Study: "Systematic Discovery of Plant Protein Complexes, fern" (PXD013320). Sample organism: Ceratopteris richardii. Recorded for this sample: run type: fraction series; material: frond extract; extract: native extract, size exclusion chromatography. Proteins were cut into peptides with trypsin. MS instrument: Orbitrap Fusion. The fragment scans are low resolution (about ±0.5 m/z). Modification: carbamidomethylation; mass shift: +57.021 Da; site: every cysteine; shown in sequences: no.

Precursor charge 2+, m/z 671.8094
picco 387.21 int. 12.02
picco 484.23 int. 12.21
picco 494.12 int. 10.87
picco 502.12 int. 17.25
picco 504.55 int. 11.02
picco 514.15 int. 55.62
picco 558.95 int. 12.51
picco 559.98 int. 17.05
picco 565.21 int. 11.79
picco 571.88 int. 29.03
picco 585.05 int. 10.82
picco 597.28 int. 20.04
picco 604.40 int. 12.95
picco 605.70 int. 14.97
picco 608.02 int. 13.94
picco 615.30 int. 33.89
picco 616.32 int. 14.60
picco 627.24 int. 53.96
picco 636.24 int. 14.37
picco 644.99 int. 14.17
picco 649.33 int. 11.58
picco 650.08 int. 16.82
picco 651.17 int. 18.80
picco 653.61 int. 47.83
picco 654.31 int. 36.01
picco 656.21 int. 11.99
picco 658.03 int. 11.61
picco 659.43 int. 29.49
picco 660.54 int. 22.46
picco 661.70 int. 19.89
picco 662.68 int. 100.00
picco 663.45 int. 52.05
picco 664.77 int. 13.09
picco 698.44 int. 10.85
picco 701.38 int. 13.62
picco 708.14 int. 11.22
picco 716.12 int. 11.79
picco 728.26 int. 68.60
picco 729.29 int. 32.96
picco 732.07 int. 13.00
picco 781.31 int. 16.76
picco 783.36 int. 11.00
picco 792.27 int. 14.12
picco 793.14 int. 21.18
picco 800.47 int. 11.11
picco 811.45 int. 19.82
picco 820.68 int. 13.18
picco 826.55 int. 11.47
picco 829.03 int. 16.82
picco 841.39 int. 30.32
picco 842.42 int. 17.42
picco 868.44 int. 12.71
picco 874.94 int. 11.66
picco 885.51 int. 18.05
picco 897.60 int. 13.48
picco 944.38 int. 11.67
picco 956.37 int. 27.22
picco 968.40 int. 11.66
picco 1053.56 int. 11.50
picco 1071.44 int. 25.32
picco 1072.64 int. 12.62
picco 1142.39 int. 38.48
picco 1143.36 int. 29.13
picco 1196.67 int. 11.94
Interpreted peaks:
514.15,y5
627.24,y6 +I
728.26,y7 +T
841.39,y8 +L
956.37,y9 +D
1071.44,y10 +D
1142.39,y11 +A
571.88,y11^2
387.21,b4
502.12,b5 +D
615.30,b6 +L
944.38,b9 +TID
484.23,b5-18
597.28,b6-18
811.45,b8-18
662.68,p-18^2
616.32,b6+i
729.29,y7+i
842.42,y8+i
1143.36,y11+i
Likeliest peptide: SLADDLTIDADGH (0.99)
Mods: none | Error: -0.4 ppm | Intensity explained: 48% | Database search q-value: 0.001 | Protein match: SMP-30/Gluconolactonase/LRE-like region domain-containing protein (KP509_08G052000, A0A8T2UAG0) | Observed mass: 1341.604 Da | Termini: one end was not made by the enzyme